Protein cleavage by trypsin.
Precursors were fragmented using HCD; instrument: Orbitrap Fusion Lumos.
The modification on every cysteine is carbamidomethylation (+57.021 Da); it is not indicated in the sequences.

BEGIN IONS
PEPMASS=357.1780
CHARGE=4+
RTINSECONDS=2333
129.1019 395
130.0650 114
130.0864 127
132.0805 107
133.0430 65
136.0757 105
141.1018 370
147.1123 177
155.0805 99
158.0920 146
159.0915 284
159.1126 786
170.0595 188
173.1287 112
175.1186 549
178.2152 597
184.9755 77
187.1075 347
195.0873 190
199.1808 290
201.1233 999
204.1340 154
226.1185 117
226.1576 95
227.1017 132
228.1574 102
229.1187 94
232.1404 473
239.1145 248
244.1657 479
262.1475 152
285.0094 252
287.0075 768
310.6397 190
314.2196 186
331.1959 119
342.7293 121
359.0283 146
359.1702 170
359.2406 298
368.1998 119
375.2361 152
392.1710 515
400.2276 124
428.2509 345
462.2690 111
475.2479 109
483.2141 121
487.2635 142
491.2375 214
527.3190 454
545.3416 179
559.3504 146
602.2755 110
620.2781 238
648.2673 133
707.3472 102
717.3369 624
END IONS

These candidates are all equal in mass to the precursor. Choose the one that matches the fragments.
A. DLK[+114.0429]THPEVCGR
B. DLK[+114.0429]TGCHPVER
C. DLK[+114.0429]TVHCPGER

It's A: DLK[+114.0429]THPEVCGR. Looking at matched b and y ions, we get 9 for A, 2 for B and 2 for C.

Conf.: firm
Annotation: 175.12 y1, 232.14 y2, 392.17 y3, 491.24 y4, 620.28 y5, 310.64 y5++, 717.34 y6, 359.17 y6++, 229.12 b2, 158.09 y1-NH3, 602.28 y5-H2O, 201.12 a2, 133.04 immonium C(cam)